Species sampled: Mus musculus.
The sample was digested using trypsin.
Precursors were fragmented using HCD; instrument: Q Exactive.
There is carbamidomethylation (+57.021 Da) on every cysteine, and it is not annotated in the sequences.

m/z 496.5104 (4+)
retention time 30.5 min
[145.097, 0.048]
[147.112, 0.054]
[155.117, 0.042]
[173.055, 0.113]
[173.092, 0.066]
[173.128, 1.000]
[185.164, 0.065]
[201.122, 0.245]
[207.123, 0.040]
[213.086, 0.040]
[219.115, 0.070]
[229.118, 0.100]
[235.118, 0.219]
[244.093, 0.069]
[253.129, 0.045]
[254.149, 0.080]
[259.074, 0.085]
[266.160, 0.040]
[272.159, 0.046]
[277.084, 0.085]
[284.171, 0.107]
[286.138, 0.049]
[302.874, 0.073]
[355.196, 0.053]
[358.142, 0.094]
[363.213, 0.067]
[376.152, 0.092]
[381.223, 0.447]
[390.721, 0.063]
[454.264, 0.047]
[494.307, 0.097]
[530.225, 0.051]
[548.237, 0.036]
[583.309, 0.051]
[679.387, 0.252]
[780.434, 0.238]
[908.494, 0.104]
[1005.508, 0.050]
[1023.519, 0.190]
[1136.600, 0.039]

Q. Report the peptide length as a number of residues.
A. Residues: 19.

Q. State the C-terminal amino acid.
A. Residue: lysine (K).

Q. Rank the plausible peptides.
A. SIATVEM[Oxidation]VIDGATGQLPHK - near certain

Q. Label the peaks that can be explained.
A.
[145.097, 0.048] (int(AT-28))
[147.112, 0.054] (y1)
[155.117, 0.042] (?)
[173.055, 0.113] (int(DG))
[173.092, 0.066] (int(AT))
[173.128, 1.000] (a2)
[185.164, 0.065] (?)
[201.122, 0.245] (b2)
[207.123, 0.040] (int(PH-28))
[213.086, 0.040] (?)
[219.115, 0.070] (?)
[229.118, 0.100] (int(VE))
[235.118, 0.219] (int(PH))
[244.093, 0.069] (int(DGA))
[253.129, 0.045] (?)
[254.149, 0.080] (b3-18)
[259.074, 0.085] (int(EM[Oxidation]-18))
[266.160, 0.040] (y2-18)
[272.159, 0.046] (b3)
[277.084, 0.085] (int(EM[Oxidation]))
[284.171, 0.107] (y2)
[286.138, 0.049] (int(IDG))
[302.874, 0.073] (?)
[355.196, 0.053] (b4-18)
[358.142, 0.094] (int(VEM[Oxidation]-18))
[363.213, 0.067] (y3-18)
[376.152, 0.092] (int(VEM[Oxidation]))
[381.223, 0.447] (y3)
[390.721, 0.063] (y7(2+))
[454.264, 0.047] (b5-18)
[494.307, 0.097] (y4)
[530.225, 0.051] (?)
[548.237, 0.036] (?)
[583.309, 0.051] (b6-18)
[679.387, 0.252] (y6)
[780.434, 0.238] (y7)
[908.494, 0.104] (y9)
[1005.508, 0.050] (y10-18)
[1023.519, 0.190] (y10)
[1136.600, 0.039] (y11)

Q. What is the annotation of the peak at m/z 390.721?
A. You are looking at y7(2+) at m/z 390.721, which corresponds to the last 7 residues (TGQLPHK), charge 2+.

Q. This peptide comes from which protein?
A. Titin (Ttn, A2ASS6), residues 233 to 251.